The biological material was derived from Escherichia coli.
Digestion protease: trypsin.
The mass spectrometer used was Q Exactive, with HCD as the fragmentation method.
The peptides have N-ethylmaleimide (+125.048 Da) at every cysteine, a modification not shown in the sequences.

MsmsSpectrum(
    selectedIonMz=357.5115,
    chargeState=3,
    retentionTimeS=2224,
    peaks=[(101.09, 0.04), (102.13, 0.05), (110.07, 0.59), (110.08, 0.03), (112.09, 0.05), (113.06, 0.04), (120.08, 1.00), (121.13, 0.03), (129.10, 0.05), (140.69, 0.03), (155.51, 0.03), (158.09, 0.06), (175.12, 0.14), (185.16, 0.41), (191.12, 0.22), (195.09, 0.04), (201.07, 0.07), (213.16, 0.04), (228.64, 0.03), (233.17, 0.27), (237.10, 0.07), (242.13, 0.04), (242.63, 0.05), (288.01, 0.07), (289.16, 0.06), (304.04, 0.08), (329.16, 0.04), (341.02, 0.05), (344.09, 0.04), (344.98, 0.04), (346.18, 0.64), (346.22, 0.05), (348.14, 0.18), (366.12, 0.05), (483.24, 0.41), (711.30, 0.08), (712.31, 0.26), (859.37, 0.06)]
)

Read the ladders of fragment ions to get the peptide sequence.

The 3+ precursor ion, m/z 357.5115, has neutral mass 1069.513 Da.

For the y series, read from the C-terminus and start from water plus a proton (19.018):
y1 175.12: +156.10 = R
y ion 289.16: +114.04 = perhaps N, or G + G
y ion 346.18: +57.02 = G
y ion 483.24: +137.06 = H
y ion 711.30: +228.06 = C(+125.05)
The whole peptide (MH+) lies 359.22 above the last y ion, matching a gap of unknown composition

What the steps support is [gap 359.22]CHG[gap 114.04]R; they leave the rest open.

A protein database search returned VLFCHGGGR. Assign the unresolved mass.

VLF accounts for the 359.22 gap (calc. 359.221).
GG accounts for the 114.04 gap (calc. 114.043).
Its calculated mass is 1069.513 Da, and the precursor gives 1069.513.

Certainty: very strong
Peak labels: 120.08 -> immonium F, 346.18 -> y4, 110.07 -> immonium H, 185.16 -> a2, 483.24 -> y5, 175.12 -> y1, 711.30 -> y6, 289.16 -> y3, 158.09 -> y1-NH3, 112.09 -> immonium R-NH3, 366.12 -> internal CH, 213.16 -> b2, 195.09 -> internal HG, 242.13 -> y5(2+), 329.16 -> y4-NH3